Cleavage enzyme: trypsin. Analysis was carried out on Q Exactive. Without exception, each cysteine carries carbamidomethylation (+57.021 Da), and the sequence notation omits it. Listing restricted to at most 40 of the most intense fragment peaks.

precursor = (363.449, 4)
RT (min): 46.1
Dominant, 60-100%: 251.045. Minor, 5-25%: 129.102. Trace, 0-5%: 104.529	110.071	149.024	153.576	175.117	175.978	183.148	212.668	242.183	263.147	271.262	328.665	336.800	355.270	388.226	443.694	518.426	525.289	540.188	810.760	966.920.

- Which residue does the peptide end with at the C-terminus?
  R (arginine).

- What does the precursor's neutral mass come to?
  1449.767 Da, obtained as 4 × (m/z − 1.00728).

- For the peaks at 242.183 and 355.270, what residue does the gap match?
  The peaks are 113.087 apart, matching leucine or isoleucine (L/I) with residue mass 113.084.

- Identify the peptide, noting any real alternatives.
  LKIPLDDMHVNR
Chance of being right: 99%

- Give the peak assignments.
  175.117  y1
388.226  y3
525.289  y4
263.147  y4 2+
328.665  y5 2+
443.694  y7 2+
242.183  b2
355.270  b3
110.071  immonium H

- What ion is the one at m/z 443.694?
  The ion at m/z 443.694 is y7 2+, corresponding to the last 7 residues (DDMHVNR), charge 2+.

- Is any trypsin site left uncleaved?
  Total missed: 1 (after K2).

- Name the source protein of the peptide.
  Spore protein YkvP/CgeB glycosyl transferase-like domain-containing protein (NITMOv2_3504, A0A0K2GG22), residues 57 to 68.